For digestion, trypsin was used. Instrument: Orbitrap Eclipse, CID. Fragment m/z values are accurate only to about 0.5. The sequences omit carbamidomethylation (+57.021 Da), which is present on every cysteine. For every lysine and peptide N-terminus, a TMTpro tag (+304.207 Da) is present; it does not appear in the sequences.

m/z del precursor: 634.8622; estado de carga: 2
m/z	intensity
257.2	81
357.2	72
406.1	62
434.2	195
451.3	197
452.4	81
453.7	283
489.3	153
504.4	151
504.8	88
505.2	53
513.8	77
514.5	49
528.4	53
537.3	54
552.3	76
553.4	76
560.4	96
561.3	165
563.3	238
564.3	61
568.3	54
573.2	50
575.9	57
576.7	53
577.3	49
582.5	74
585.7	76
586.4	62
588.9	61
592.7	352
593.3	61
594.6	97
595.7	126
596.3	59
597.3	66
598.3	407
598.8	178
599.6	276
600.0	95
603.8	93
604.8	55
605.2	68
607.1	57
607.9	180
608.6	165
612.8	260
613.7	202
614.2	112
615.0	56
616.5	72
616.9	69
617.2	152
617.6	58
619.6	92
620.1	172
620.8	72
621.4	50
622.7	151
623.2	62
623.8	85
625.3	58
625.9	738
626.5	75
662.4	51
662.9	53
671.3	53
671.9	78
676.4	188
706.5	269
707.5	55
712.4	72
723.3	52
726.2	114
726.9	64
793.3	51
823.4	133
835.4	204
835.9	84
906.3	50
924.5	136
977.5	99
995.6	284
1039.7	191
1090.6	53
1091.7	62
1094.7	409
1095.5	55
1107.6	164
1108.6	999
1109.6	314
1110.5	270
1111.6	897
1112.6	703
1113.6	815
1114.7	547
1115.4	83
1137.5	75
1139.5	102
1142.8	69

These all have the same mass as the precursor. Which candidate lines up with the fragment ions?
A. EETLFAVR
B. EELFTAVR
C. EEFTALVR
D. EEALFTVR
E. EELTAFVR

B.

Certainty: 0.99
Peak identities:
mz,ion
593.3,y5
706.5,y6
835.4,y7
434.2,b1
563.3,b2
676.4,b3
823.4,b4
924.5,b5
995.6,b6
1094.7,b7
257.2,y2-NH3
977.5,b6-H2O
625.9,prec-H2O^2+
564.3,b2 M+1
707.5,y6 M+1
1095.5,b7 M+1